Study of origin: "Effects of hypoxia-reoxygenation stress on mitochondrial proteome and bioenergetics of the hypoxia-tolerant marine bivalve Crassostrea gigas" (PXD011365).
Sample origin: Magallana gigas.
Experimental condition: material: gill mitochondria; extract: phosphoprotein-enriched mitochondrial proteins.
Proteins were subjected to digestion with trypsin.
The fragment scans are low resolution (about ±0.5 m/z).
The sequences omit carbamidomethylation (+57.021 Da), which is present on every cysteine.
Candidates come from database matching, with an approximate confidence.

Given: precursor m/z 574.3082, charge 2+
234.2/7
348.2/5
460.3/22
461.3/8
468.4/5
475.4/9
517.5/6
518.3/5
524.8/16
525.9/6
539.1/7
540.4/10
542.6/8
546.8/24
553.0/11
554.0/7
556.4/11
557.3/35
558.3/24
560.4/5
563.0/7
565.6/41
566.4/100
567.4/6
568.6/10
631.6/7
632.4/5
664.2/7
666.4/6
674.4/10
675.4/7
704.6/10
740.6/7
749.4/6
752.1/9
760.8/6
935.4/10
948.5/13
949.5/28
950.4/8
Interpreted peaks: {"y2": 234.2, "y4": 460.3, "y6": 674.4, "y8": 948.5, "y9²⁺": 539.1, "y5-NH3": 556.4, "b5-H2O": 557.3, "parent-H2O²⁺": 565.6, "y4+i": 461.3}
First choice: AQNCTILLSK - confident
Calculated mass: 1146.6067 Da; Error: -4.2 ppm; Share of listed intensity explained: 29%; Cleavages seen: 5 of 9; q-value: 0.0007